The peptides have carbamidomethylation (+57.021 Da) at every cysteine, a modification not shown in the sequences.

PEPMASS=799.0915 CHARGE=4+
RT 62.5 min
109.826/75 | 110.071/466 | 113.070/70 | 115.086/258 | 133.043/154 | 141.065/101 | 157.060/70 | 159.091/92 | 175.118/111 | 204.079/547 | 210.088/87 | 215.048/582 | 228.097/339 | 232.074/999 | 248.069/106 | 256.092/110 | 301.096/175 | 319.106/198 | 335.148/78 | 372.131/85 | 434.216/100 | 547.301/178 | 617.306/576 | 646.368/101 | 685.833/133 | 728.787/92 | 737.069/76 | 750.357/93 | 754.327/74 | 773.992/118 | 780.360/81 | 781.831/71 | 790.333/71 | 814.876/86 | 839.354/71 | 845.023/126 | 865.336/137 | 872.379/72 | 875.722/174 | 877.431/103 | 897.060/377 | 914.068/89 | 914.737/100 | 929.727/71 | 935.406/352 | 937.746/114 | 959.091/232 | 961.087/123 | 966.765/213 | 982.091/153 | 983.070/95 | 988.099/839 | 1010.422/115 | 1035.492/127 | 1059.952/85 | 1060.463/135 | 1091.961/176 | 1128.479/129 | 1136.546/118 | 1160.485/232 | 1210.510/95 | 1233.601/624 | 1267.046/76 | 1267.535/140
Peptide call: ACSADGVNVHYM(ox)EDEEHPTGTCAVLVCR
Assignment confidence: almost certain, 99%
Modified residues: oxidation on M12
Molecular formula: C129H201N39O48S4
Monoisotopic mass: 3192.3369 Da
Bond coverage: 21 of 27
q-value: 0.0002
Source protein: Adenosine kinase (AXG93_48s1130, A0A176VX86)
Organism: Marchantia polymorpha
Observed mass: 3192.337 Da
Order taken from the database: A1-C2, G6-V7, N8-V9, M12-E13, G20-T21, C22-A23
Annotation: 175.118: y1, 335.148: y2, 434.216: y3, 547.301: y4, 646.368: y5, 877.431: y7, 1035.492: y9, 1136.546: y10, 1233.601: y11, 617.306: y11++, 685.833: y12++, 750.357: y13++, 814.876: y14++, 872.379: y15++, 1010.422: y17++, 1091.961: y18++, 1160.485: y19++, 773.992: y19+++, 1267.046: y21++, 845.023: y21+++, 897.060: y23+++, 935.406: y24+++, 959.091: y25+++, 988.099: y26+++, 232.074: b2, 319.106: b3, 301.096: b3-H2O, 372.131: b4-H2O, 204.079: a2, 248.069: CS internal, 110.071: imm H, 133.043: imm C(cam)

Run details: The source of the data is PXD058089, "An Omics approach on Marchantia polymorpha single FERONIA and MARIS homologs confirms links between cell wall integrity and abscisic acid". The sample was sourced from Marchantia polymorpha. Conditions of this sample: run type: fraction series; material: thallus with rhizoids; pooled conditions: Tak-1, Tak-2, Mpfer-1, Mpmri-1; extract: strong cation exchange fractionation; fraction: SCX fraction 6. Peptides were generated by digestion with trypsin. For these measurements the instrument was Q Exactive Plus and fragmentation was done by HCD.